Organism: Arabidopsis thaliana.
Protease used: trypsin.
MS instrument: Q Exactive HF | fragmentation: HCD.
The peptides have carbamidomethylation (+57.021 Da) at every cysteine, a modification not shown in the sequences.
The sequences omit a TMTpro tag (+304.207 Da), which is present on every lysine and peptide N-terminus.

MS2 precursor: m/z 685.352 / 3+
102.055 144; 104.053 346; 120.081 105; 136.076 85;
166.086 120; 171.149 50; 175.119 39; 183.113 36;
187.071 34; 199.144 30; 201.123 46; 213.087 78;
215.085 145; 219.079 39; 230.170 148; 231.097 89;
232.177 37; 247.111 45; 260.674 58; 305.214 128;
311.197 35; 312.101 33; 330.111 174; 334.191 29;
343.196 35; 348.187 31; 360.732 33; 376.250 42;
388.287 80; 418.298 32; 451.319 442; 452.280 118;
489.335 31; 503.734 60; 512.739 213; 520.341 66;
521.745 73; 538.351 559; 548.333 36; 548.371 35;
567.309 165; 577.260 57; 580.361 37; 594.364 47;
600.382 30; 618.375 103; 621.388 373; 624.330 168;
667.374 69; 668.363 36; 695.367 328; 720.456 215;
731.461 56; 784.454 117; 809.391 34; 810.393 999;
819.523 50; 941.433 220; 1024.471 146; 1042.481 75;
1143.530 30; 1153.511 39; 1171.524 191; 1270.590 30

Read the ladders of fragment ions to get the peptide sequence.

At charge 3+, a precursor m/z of 685.352 gives a neutral mass of 2053.034 Da.

The y ladder begins at 19.018 (water plus a proton) and is read from the C-terminus:
y1 451.319: +432.301 = K(+304.21)
y2 538.351: +87.032 = S
y4 784.454: +246.103 = a gap that may be M(+15.99) + V (this step gives no order)
Mass difference, last y ion to MH+: 1269.59 = a gap that this step does not resolve

b ladder, starting at 1.007 for a proton, read from the N-terminus:
b1 452.280: +451.273 = F with the terminal +304.21
b2 567.309: +115.029 = D
b3 624.330: +57.021 = G
b4 695.367: +71.037 = A
b5 810.393: +115.026 = D
b6 941.433: +131.040 = M
b7 1042.481: +101.048 = T
b8 1171.524: +129.043 = E
b9 1270.590: +99.066 = V

From these steps alone: FDGADMTEV[246.103]SK.

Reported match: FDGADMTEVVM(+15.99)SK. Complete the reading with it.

246.103 Da is VM(+15.99), whose residues add up to 246.104.
Peptide mass: 2053.036 Da (calculated).

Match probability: 0.99
Fragment matches:
y1 +K 451.319
y2 +S 538.351
y3^2 +M(+15.99) 343.196
y4 +V 784.454
b1 +F 452.280
b2 +D 567.309
b3 +G 624.330
b4 +A 695.367
b5 +D 810.393
b6 +M 941.433
b7 +T 1042.481
b8 +E 1171.524
b9 +V 1270.590
y2-18 520.341
y2-18^2 260.674
y3-64 621.388
y3-18 667.374
y3-17 668.363
y3-64^2 311.197
y3-18^2 334.191
y4-64 720.456
y5-64 819.523
b7-18 1024.471
b8-18 1153.511
a8 1143.530
int VV-28 171.149
int AD 187.071
int VV 199.144
int TE-18 213.087
int TE 231.097
int VM(+15.99) 247.111
imm. E 102.055
imm. M 104.053
imm. F 120.081
intact tag 305.214